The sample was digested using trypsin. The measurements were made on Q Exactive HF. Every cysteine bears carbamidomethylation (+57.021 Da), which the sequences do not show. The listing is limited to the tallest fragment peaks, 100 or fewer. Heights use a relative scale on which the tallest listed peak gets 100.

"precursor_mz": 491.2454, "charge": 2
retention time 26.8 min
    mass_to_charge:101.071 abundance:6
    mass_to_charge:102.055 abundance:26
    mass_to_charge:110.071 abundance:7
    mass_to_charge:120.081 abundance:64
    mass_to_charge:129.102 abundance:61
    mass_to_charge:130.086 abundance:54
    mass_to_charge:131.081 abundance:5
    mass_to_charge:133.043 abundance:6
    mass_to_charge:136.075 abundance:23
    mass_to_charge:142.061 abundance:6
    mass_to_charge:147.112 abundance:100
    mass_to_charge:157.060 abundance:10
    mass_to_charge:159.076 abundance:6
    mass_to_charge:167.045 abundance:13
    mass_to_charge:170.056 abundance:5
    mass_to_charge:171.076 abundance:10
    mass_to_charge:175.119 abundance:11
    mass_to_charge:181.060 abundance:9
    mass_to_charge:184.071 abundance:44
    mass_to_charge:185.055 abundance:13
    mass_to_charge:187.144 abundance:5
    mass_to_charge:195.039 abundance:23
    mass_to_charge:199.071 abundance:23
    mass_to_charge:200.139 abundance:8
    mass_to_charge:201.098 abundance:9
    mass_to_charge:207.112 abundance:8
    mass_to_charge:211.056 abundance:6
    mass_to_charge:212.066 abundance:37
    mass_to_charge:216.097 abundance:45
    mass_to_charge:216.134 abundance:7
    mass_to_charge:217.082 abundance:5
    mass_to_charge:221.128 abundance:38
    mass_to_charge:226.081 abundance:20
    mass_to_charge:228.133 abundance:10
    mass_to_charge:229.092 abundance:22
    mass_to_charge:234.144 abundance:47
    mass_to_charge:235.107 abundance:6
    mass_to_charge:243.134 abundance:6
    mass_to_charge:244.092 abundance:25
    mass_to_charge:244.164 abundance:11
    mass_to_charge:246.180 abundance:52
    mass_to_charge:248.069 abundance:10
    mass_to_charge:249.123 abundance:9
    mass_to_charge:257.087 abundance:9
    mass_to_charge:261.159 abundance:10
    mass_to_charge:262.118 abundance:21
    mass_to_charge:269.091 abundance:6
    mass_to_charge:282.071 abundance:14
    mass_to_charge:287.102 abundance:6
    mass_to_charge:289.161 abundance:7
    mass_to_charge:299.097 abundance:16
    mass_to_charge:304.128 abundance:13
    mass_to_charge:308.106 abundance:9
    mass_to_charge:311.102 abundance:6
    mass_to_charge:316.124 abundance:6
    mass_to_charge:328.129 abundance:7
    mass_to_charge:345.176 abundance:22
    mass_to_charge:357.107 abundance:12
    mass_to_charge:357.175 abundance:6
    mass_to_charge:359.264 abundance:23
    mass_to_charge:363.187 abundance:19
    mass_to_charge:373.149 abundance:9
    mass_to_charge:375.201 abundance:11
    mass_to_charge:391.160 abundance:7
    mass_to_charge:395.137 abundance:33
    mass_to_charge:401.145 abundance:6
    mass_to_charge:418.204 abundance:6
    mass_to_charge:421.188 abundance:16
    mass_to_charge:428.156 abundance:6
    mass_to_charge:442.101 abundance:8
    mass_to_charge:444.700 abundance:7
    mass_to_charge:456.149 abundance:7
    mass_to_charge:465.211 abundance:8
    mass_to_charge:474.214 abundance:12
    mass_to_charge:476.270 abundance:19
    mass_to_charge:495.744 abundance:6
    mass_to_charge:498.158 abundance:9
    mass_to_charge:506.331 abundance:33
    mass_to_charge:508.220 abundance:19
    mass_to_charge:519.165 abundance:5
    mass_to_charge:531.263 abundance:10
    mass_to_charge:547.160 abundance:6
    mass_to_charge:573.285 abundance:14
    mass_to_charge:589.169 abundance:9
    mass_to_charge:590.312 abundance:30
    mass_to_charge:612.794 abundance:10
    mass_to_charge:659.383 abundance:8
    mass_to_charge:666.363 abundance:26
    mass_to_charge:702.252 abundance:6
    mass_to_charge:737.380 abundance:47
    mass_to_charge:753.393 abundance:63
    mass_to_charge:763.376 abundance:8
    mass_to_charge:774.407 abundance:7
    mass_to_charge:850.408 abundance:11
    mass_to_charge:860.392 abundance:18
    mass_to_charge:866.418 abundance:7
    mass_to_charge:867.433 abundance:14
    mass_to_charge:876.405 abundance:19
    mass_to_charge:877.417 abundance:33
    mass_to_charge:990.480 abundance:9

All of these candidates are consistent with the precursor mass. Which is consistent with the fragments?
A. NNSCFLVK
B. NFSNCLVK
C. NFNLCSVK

A. b and y ion matches: 9 for A, 5 for B and 4 for C.

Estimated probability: 99%
Fragment ions:
mz,ion
120.081,Imm-F
129.102,y1-18
130.086,y1-17
133.043,Imm-C(cam)
147.112,y1
201.098,a2
212.066,b2-17
229.092,b2
246.180,y2
299.097,b3-17
316.124,b3
359.264,y3
395.137,int SCF
421.188,int CFL
506.331,y4
508.220,int SCFL
666.363,y5
753.393,y6
850.408,y7-17
867.433,y7